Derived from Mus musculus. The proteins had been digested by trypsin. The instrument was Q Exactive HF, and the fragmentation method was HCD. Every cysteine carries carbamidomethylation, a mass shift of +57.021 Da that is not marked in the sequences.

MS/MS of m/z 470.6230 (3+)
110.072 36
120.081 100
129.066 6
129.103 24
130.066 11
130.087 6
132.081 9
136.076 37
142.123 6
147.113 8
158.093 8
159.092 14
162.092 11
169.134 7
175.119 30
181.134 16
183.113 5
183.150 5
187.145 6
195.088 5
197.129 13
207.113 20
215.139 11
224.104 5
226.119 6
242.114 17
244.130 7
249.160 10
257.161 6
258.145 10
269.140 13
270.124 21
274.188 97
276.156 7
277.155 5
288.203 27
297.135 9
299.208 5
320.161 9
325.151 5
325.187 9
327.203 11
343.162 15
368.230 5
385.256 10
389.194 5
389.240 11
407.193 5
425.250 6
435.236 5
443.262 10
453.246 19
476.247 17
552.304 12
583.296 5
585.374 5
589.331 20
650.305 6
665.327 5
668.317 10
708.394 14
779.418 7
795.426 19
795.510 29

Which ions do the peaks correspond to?
158.093 -> y1-NH3, 175.119 -> y1, 187.145 -> a2, 197.129 -> b2-H2O, 215.139 -> b2, 288.203 -> y2, 368.230 -> y3-NH3, 385.256 -> y3, 585.374 -> y5, 795.510 -> y7

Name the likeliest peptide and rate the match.
LTTGNKPITVPLR
Chance of being right: 99%

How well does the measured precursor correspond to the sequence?
+4.9 ppm, based on a calculated m/z of 470.6207.

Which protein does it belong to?
Protein-glucosylgalactosylhydroxylysine glucosidase (Pgghg, Q8BP56), residues 122 to 134.

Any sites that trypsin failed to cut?
Zero missed sites.

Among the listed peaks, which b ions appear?
b2.